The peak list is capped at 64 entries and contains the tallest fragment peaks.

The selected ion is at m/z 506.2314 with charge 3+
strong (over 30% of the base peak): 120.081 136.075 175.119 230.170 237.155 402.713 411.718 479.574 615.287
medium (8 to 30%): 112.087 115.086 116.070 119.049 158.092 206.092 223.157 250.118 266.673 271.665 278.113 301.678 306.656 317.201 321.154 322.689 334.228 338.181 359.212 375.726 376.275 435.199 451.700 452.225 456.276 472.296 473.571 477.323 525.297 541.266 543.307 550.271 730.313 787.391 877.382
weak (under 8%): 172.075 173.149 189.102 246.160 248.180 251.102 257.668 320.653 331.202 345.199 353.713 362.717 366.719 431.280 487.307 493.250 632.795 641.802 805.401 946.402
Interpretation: (+229.16)-SRS(+79.97)FDYNYR, high
Theoretical neutral mass: 1515.6710 Da | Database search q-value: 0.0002 | Source protein: Serine/arginine-rich splicing factor 10 (SRSF10, O75494) | Protein positions: 131-139 | Taxon: Homo sapiens | Order taken from the database: none
Peak identities: imm. Y at 136.075; y4+ at 615.287; imm. F at 120.081; y1+ at 175.119; tag ion at 230.170; b5-H3PO4++ at 402.713; b2++ at 237.155; b3-H3PO4++ at 271.665; y5+ at 730.313; imm. R-NH3 at 112.087; parent-H3PO4+++ at 473.571; y1-NH3+ at 158.092; y3+ at 452.225; b7-H3PO4++ at 541.266; y2-NH3+ at 321.154; y2+ at 338.181; b2-NH3+ at 456.276; y6+ at 877.382; b1+ at 317.201; int YN at 278.113; b5++ at 451.700; y3-NH3+ at 435.199; int YN-CO at 250.118; y7-H3PO4+ at 946.402; b4-H3PO4++ at 345.199; b3++ at 320.653

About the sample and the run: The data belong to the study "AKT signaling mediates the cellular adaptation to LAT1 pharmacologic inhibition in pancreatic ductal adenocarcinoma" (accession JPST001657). organism=Homo sapiens. The protease here was trypsin. Instrument | Q Exactive.